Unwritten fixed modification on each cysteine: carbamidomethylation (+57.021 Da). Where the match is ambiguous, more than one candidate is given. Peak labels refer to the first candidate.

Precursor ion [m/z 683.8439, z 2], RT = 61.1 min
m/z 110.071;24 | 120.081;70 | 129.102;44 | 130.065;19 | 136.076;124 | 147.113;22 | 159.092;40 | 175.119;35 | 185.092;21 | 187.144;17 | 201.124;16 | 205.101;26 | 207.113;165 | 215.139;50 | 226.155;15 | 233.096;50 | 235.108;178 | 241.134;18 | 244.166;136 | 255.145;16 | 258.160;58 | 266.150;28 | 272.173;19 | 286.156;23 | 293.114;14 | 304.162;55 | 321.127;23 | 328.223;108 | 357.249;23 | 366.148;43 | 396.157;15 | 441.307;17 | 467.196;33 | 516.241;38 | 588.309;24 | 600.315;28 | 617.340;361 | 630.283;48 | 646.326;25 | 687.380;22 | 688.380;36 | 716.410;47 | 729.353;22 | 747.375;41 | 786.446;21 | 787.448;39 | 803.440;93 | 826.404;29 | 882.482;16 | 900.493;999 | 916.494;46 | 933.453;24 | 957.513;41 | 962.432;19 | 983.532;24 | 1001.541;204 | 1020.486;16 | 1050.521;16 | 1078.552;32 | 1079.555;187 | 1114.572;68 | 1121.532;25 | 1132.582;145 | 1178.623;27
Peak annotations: y1 +R 175.119, y2 +P 272.173, y5 +PTF 617.340, y6 +V 716.410, y7 +S 803.440, y8 +P 900.493, y9 +T 1001.541, y10 +M 1132.582, b2 +AY 235.108, b3 +M 366.148, b4 +T 467.196, y2-NH3 255.145, y5-NH3 600.315, y8-H2O 882.482, y9-H2O 983.532, y10-H2O 1114.572, a2 207.113, PS internal 185.092, MT-CO internal 205.101, MT internal 233.096, YMT internal 396.157, imm F 120.081, imm Y 136.076
Putative peptide: AYMTPSVPTFPR
Confidence: confident
Modified residues: none
Error: -1.4 ppm
Backbone bonds with an ion: 8 of 11
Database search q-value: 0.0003
Precursor neutral mass: 1365.673 Da
Order taken from the database: A1-Y2, P8-F10
Likely also present: WVYEVVAENVR/2 at m/z 682.35, with b2 286.156, y5 588.309, y6 687.380, y7 786.446, y9 1078.552

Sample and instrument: The digest was prepared with trypsin. Acquisition instrument: Orbitrap Exploris 480.